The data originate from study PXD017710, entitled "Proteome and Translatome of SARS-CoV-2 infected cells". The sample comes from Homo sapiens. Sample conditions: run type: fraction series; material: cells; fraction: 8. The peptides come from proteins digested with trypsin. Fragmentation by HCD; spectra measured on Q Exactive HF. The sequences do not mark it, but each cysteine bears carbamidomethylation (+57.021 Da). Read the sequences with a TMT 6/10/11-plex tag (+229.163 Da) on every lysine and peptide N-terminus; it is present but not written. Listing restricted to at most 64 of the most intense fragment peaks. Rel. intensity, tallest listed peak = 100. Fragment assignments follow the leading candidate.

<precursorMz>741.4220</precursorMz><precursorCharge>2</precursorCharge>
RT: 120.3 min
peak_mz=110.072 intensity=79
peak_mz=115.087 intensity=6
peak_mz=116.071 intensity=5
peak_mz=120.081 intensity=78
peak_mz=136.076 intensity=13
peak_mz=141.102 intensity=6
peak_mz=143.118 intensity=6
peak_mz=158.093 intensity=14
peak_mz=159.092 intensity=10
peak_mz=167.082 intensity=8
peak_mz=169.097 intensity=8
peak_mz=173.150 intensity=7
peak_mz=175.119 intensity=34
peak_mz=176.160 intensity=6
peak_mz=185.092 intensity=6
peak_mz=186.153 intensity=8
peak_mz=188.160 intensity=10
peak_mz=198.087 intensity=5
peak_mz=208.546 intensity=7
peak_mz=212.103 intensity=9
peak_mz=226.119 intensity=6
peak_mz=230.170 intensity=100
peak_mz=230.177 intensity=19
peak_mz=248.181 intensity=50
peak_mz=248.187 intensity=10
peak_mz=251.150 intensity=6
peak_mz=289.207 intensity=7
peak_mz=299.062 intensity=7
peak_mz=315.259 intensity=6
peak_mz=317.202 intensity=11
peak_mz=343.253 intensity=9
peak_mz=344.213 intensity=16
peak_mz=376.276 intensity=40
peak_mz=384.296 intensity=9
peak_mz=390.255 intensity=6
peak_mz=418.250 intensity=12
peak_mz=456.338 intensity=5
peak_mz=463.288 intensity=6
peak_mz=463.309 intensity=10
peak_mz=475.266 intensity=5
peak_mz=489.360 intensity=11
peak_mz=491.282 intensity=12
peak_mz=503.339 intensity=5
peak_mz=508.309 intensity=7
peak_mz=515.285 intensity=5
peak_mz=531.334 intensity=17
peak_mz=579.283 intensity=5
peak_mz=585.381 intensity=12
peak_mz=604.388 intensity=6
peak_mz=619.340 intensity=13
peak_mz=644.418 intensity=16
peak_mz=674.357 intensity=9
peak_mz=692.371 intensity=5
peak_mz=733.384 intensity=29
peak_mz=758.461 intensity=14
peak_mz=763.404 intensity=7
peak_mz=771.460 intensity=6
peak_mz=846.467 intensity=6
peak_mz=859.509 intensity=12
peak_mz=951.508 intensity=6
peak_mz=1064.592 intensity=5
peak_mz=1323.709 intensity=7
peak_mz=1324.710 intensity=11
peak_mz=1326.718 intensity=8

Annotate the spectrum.
y1 (175.119), y8 (951.508), y9 (1064.592), b1 (317.202), b2 (418.250), b3 (531.334), b4 (644.418), b5 (758.461), b6 (859.509), y1-NH3 (158.093), y4-NH3 (475.266), a1 (289.207), a2 (390.255), a3 (503.339), imm F (120.081), cleaved tag (230.170)

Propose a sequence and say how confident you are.
STLLNTMFGLR
ID confidence: near certain, 99%

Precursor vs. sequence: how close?
m/z calculated: 741.4210. Resulting error: +1.3 ppm.

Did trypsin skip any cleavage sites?
Missed cleavages: none.

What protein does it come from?
Up-regulator of cell proliferation (URGCP, Q8TCY9), residues 706 to 716.